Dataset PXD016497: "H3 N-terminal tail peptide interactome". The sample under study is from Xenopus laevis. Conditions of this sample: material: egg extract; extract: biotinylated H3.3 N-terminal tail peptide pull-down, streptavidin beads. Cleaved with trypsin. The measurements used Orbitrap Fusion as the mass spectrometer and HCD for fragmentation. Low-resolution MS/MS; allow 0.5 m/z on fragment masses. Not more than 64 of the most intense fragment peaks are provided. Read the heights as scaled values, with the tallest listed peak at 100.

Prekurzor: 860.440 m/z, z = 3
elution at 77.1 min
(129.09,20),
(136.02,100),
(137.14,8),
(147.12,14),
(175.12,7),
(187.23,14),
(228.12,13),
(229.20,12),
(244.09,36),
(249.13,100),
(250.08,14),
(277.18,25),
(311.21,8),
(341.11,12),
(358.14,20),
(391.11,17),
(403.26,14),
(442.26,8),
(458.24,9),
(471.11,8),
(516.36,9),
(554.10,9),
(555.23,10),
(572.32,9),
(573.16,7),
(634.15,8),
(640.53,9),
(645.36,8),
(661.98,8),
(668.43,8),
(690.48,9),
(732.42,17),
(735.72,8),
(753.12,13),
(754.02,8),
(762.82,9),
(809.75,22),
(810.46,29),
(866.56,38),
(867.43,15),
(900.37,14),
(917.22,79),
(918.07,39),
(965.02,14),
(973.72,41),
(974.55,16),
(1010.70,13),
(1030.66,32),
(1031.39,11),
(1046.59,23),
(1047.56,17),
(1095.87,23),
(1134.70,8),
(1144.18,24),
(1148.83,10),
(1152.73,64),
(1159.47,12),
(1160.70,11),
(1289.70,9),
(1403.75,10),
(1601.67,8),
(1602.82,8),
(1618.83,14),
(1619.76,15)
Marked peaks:
- 129.09: y1-H2O
- 136.02: immonium Y
- 147.12: y1
- 249.13: a2
- 277.18: b2
- 391.11: b3
- 403.26: y4
- 516.36: y5
- 732.42: y7
- 753.12: y14++
- 809.75: y15++
- 866.56: y16++
- 917.22: y17++
- 973.72: y18++
- 1030.66: y19++
- 1046.59: y10
- 1403.75: y13
- 1601.67: y15-NH3
- 1602.82: y15-NH3 iso1
- 1618.83: y15
- 1619.76: y15 iso1
Peptide call: YINENLTINTDELGKECLLNAAK (confidence 0.98)
Modified residues: none
Monoisotopic mass: 2578.2949 Da
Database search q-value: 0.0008
Precursor neutral mass: 2578.298 Da